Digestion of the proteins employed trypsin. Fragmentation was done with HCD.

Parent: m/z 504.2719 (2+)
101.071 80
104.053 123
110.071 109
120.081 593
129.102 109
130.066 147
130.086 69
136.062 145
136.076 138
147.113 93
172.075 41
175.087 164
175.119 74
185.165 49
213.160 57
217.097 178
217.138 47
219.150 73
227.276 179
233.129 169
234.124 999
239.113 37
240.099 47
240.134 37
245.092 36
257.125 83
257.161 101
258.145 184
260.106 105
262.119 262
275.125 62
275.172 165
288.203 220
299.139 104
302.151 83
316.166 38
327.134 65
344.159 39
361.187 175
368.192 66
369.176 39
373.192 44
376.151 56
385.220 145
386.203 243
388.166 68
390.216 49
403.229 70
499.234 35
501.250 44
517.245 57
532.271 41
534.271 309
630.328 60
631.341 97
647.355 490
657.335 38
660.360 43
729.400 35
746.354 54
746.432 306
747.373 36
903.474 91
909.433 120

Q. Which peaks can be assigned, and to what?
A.
147.113 y1
275.172 y2
403.229 y3
534.271 y4
647.355 y5
262.119 b2
361.187 b3
129.102 y1-H2O
130.086 y1-NH3
257.161 y2-H2O
258.145 y2-NH3
385.220 y3-H2O
386.203 y3-NH3
517.245 y4-NH3
630.328 y5-NH3
729.400 y6-NH3
245.092 b2-NH3
344.159 b3-NH3
234.124 a2
185.165 int VL-CO
213.160 int VL
257.125 int QQ
260.106 int MQ
373.192 int LMQ
388.166 int MQQ
501.250 int LMQQ
101.071 imm. Q
104.053 imm. M
120.081 imm. F

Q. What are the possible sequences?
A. NFVLMQQK - 0.99

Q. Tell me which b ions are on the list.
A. b2 and b3.

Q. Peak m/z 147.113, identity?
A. Ion y1 is the peak at m/z 147.113: the last residue (K), charge 1+.

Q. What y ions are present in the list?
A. y1, y2, y3, y4 and y5.

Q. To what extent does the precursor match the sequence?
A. The expected m/z is 504.2708, making the error +2.2 ppm.